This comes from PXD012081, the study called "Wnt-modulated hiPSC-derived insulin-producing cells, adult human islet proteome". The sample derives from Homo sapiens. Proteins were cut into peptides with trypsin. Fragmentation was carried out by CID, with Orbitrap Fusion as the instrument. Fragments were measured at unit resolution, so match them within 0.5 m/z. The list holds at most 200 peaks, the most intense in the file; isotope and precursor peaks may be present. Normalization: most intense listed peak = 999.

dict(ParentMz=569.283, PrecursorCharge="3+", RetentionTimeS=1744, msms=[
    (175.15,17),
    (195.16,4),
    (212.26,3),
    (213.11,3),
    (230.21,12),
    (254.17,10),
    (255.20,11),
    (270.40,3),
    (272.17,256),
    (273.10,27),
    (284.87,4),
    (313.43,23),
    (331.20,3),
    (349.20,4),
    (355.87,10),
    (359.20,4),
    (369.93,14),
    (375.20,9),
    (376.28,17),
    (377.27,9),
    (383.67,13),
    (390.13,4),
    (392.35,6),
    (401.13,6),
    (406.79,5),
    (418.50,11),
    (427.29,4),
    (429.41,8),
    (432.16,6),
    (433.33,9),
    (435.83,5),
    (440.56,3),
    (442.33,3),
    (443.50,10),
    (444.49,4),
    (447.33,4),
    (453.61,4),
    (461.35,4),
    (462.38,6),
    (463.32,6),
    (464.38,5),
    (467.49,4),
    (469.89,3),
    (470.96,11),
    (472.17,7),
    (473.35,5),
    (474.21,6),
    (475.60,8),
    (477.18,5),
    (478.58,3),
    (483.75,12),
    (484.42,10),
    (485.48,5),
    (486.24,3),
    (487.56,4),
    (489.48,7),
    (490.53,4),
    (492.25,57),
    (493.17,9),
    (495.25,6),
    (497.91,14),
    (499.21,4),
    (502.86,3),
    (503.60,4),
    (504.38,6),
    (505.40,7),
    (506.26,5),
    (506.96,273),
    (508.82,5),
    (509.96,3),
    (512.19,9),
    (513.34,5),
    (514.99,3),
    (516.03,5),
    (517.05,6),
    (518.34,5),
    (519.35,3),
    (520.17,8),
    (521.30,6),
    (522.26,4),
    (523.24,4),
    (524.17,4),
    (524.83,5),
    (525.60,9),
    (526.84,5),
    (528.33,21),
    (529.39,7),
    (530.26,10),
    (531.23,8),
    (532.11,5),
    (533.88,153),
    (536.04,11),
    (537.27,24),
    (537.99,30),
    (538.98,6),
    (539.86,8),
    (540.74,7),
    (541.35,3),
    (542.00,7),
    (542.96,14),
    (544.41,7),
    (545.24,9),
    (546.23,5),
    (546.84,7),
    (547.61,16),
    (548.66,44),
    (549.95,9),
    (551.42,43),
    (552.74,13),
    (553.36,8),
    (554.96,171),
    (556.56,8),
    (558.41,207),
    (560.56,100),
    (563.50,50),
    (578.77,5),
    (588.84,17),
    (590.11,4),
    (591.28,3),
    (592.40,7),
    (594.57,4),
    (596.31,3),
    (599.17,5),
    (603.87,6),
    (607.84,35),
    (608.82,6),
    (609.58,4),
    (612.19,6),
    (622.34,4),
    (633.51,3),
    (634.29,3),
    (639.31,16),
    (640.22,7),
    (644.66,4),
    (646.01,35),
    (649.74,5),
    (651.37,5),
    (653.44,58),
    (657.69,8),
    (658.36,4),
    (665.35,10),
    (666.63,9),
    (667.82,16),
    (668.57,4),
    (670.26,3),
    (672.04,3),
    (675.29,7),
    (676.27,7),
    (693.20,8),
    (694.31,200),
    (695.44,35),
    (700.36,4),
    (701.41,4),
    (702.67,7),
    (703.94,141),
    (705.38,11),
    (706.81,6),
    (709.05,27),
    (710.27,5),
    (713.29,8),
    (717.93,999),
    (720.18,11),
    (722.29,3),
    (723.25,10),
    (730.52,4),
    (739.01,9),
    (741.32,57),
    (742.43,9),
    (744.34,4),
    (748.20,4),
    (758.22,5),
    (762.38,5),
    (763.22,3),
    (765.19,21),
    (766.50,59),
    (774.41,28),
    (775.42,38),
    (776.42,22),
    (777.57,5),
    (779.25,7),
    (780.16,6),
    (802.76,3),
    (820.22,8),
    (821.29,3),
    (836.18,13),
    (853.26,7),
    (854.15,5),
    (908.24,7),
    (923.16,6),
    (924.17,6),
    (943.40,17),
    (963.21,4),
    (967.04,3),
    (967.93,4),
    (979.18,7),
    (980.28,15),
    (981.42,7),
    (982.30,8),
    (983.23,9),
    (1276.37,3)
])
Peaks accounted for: 272.17: y2 +PR, 506.96: y9++, 607.84: y11++ +SD, 492.25: b2 +[TMT6plex]-FD, 694.31: b4 +SD, 765.19: b5 +A, 653.44: b10++, 717.93: b11++ +E, 709.05: b11-H2O++, 551.42: a3, 563.50: parent-H2O+++, 493.17: b2 isotope, 695.44: b4 isotope
Putative IDs:
1) [TMT6plex]-FDSDAASPREEPR (99%)
Calculated monoisotopic mass: 1704.8270 Da
Intensity explained: 47%
Backbone bonds with an ion: 5 of 12
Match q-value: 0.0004
Species: Homo sapiens